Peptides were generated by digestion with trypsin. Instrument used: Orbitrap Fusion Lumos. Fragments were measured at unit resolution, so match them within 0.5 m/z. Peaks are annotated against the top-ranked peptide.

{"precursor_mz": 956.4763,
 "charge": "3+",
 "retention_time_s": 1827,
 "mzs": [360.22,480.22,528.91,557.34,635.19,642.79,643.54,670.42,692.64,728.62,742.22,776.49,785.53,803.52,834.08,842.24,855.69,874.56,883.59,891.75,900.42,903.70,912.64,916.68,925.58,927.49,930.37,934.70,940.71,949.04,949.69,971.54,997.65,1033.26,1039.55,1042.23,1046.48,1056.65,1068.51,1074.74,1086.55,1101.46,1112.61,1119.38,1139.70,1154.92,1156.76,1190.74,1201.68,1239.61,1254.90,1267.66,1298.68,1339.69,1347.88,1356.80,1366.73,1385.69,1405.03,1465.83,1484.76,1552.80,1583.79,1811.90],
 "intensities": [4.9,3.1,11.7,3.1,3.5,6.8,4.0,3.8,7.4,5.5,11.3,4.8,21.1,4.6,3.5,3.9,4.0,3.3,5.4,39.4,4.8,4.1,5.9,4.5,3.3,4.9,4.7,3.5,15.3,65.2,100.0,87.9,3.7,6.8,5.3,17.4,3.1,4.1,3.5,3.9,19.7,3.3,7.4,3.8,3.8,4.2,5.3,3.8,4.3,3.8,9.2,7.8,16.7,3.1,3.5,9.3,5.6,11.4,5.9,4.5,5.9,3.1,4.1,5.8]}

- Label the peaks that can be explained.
  y4 at 360.22; y9 at 803.52; y10 +A at 874.56; y11 +P at 971.54; y12 +D at 1086.55; y13 +D at 1201.68; y14 +P at 1298.68; y15 +S at 1385.69; y16 +V at 1484.76; y17 +V at 1583.79; y19 +VE at 1811.90; y21++ +RD at 1042.23; b5 at 557.34; b6 +L at 670.42; b9 +DRD at 1056.65; b9++ at 528.91; b13++ at 742.22; b15++ +SP at 834.08; b16++ +D at 891.75; b17++ +D at 949.04; b18++ +P at 997.65; b24++ at 1254.90; y12-H2O at 1068.51; b9-NH3 at 1039.55; b11-NH3 at 1267.66; b12-NH3 at 1366.73; b13-NH3 at 1465.83; b14-NH3 at 1552.80; b14-H2O++ at 776.49; b7 or b14++ at 785.53

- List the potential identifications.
  RLSAELDRDVEVVSPDDPATAAAEGAGR [high]

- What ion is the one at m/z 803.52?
  The m/z 803.52 peak is y9, meaning the last 9 residues (TAAAEGAGR), charge 1+.

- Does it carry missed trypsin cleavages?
  No cut occurred after R1 and R8, so the count is 2.

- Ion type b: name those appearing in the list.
  b5, b6, b9, b13, b15, b16, b17, b18 and b24.

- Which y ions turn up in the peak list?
  y4, y9, y10, y11, y12, y13, y14, y15, y16, y17, y19 and y21.